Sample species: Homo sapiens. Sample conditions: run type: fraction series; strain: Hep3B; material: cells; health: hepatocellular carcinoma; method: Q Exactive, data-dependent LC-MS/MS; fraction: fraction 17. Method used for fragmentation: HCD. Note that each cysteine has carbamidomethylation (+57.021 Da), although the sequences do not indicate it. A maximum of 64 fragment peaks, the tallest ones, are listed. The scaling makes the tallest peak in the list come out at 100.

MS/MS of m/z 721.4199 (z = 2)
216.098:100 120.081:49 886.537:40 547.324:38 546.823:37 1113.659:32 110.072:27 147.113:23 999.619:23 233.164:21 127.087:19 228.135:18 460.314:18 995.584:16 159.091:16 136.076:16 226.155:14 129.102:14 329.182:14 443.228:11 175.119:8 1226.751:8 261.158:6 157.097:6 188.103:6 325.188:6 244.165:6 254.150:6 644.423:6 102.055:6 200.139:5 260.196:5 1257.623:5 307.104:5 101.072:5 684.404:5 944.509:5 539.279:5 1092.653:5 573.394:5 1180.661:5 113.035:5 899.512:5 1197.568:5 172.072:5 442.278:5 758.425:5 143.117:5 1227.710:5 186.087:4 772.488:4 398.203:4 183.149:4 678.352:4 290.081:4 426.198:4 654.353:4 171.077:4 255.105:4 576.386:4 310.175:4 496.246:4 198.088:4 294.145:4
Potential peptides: {"TNININQALSILK": 0.99}
Modifications: none
Elemental formula: C63H112N18O20
Calculated mass: 1440.8300 Da
Bond coverage: 10 of 12
Source protein: Kinetochore-associated protein 1 (KNTC1, P50748)
Location: 1545-1557
Protein's organism: Homo sapiens
Neutral mass: 1440.825 Da
Fragment ions:
216.098:100 [b2] 120.081:49 [n/a] 886.537:40 [y8] 547.324:38 [n/a] 546.823:37 [n/a] 1113.659:32 [y10] 110.072:27 [n/a] 147.113:23 [y1] 999.619:23 [y9] 233.164:21 [n/a] 127.087:19 [n/a] 228.135:18 [internal NI] 460.314:18 [y4] 995.584:16 [n/a] 159.091:16 [n/a] 136.076:16 [n/a] 226.155:14 [n/a] 129.102:14 [y1-H2O] 329.182:14 [b3] 443.228:11 [b4] 175.119:8 [n/a] 1226.751:8 [y11] 261.158:6 [n/a] 157.097:6 [n/a] 188.103:6 [a2] 325.188:6 [n/a] 244.165:6 [n/a] 254.150:6 [n/a] 644.423:6 [y6] 102.055:6 [n/a] 200.139:5 [internal NI-CO] 260.196:5 [y2] 1257.623:5 [n/a] 307.104:5 [n/a] 101.072:5 [Imm-Q] 684.404:5 [n/a] 944.509:5 [n/a] 539.279:5 [b5-NH3] 1092.653:5 [n/a] 573.394:5 [y5] 1180.661:5 [n/a] 113.035:5 [n/a] 899.512:5 [n/a] 1197.568:5 [n/a] 172.072:5 [n/a] 442.278:5 [n/a] 758.425:5 [n/a] 143.117:5 [n/a] 1227.710:5 [n/a] 186.087:4 [n/a] 772.488:4 [y7] 398.203:4 [n/a] 183.149:4 [n/a] 678.352:4 [n/a] 290.081:4 [n/a] 426.198:4 [b4-NH3] 654.353:4 [n/a] 171.077:4 [n/a] 255.105:4 [n/a] 576.386:4 [n/a] 310.175:4 [n/a] 496.246:4 [n/a] 198.088:4 [b2-H2O] 294.145:4 [n/a]